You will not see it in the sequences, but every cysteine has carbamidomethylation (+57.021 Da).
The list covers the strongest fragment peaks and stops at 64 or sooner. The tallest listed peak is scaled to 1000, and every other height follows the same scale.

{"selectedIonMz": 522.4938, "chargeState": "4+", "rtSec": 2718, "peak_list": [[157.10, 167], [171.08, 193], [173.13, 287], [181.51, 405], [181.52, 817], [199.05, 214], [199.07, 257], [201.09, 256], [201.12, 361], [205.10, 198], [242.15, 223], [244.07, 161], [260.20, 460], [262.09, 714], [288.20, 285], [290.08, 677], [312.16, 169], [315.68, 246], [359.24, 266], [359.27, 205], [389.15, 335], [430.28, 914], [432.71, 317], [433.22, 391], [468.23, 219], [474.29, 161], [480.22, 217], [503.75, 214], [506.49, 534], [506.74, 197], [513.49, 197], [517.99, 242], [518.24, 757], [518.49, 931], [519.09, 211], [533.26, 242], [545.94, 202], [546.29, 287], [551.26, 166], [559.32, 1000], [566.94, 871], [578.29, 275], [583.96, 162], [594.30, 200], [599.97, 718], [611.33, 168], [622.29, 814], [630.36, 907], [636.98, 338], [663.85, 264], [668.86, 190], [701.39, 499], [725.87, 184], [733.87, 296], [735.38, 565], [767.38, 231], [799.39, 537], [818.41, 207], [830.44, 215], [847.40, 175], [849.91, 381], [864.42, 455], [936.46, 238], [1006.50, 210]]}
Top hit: CEVTMDM[+15.9949]IKDKDMDVLK [low, 55%]; alternatively CEVTM[+15.9949]DMIKDKDMDVLK [very low, 35%]; alternatively CEVTMDMIKDKDM[+15.9949]DVLK [very low, 10%]
The doubt is over which residue is modified.
Protein's organism: Chlamydomonas reinhardtii
Peak annotations for the first candidate:
260.20	y2
262.09	a2
290.08	b2
359.27	y3
389.15	b3
474.29	y4
506.49	parent-CH4SO⁴⁺
506.74	parent-CH4SO⁴⁺ 13C
517.99	parent-H2O⁴⁺
518.24	parent-NH3⁴⁺
518.49	parent-NH3⁴⁺ 13C
533.26	y13³⁺
546.29	y9²⁺
566.94	y14³⁺
599.97	y15³⁺
733.87	y12²⁺
767.38	y13-CH4SO²⁺
799.39	y13²⁺
830.44	y7-H2O
849.91	y14²⁺

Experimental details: The sample originates from Chlamydomonas reinhardtii. The sample: strain: CC-4422 (dhc1b-3, mt+); genotype: dhc1b-3 temperature-sensitive dynein-2 heavy chain mutant; material: cilia; treatment: 34 °C for 10 hours, in situ DSSO cross-linking; medium: Tris-acetate-phosphate (TAP); extract: DSSO cross-linked peptides, size exclusion chromatography fraction; fraction: SEC C4. Protease for the digest: trypsin. Instrument for these spectra: Orbitrap Eclipse.